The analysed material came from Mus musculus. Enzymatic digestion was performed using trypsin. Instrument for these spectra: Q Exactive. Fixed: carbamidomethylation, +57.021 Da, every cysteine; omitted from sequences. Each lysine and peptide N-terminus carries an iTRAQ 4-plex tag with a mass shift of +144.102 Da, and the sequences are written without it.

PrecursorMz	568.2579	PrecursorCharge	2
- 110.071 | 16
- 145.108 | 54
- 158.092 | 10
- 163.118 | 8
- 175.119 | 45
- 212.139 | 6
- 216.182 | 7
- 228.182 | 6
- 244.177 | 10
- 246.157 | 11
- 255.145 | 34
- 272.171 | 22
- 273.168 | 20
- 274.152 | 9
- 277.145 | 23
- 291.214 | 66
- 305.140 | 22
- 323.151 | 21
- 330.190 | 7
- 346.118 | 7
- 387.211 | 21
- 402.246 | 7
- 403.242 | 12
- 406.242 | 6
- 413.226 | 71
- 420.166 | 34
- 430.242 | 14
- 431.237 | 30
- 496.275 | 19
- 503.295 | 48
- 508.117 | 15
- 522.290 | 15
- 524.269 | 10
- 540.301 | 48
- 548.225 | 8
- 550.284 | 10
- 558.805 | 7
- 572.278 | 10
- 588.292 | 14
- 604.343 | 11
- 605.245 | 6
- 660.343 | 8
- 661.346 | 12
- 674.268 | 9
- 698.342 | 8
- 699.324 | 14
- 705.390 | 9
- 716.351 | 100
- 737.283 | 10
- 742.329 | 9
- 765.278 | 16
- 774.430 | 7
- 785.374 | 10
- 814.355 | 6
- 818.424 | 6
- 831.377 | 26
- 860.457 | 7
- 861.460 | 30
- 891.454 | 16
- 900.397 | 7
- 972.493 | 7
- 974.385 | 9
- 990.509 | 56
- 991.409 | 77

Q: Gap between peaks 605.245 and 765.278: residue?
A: It works out to 160.033, which fits cysteine (C) with carbamidomethylation (residue mass 160.031).

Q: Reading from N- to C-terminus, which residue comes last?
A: Arginine, symbol R.

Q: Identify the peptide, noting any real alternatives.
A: CN[Deamidated]QGCVPR - 99%

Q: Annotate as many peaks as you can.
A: 145.108 -> intact tag, 158.092 -> y1-NH3, 175.119 -> y1, 255.145 -> y2-NH3, 272.171 -> y2, 277.145 -> a1, 305.140 -> b1, 346.118 -> int. QGC, 420.166 -> b2, 548.225 -> b3, 588.292 -> y5, 605.245 -> b4, 699.324 -> y6-NH3, 716.351 -> y6, 737.283 -> a5, 765.278 -> b5, 814.355 -> y7-NH3, 831.377 -> y7

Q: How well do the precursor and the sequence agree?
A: Error -1.7 ppm vs. calculated m/z 568.2589.